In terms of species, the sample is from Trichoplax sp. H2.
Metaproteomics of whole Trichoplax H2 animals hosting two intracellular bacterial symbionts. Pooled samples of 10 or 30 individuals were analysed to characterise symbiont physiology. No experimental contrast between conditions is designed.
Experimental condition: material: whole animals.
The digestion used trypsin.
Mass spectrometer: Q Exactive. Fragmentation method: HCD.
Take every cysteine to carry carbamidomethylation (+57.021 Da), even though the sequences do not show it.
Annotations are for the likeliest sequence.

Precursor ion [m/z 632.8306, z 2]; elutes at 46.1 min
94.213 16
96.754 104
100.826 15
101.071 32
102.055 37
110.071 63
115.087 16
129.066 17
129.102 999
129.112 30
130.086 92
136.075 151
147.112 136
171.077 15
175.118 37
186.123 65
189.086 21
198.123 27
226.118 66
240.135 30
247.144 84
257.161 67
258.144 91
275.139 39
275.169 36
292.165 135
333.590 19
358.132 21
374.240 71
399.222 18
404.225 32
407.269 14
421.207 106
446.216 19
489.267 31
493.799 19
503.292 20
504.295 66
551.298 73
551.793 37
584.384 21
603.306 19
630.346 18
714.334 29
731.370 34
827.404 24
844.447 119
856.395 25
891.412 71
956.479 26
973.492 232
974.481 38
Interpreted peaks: 147.112 [y1], 275.169 [y2], 374.240 [y3], 489.267 [y4], 603.306 [y5], 731.370 [y6], 844.447 [y7], 973.492 [y8], 551.298 [y9 2+], 292.165 [b2], 421.207 [b3], 891.412 [b7], 446.216 [b7 2+], 129.102 [y1-H2O], 130.086 [y1-NH3], 257.161 [y2-H2O], 258.144 [y2-NH3], 714.334 [y6-NH3], 956.479 [y8-NH3], 275.139 [b2-NH3], 358.132 [internal QND], 101.071 [imm(Q)], 102.055 [imm(E)], 136.075 [imm(Y)]
First choice: YKELQNDVQK
Estimated probability: 99%
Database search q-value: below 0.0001 | Source protein: Prefoldin subunit 6 (TRIADDRAFT_53348, B3RNZ6) | Observed mass: 1263.647 Da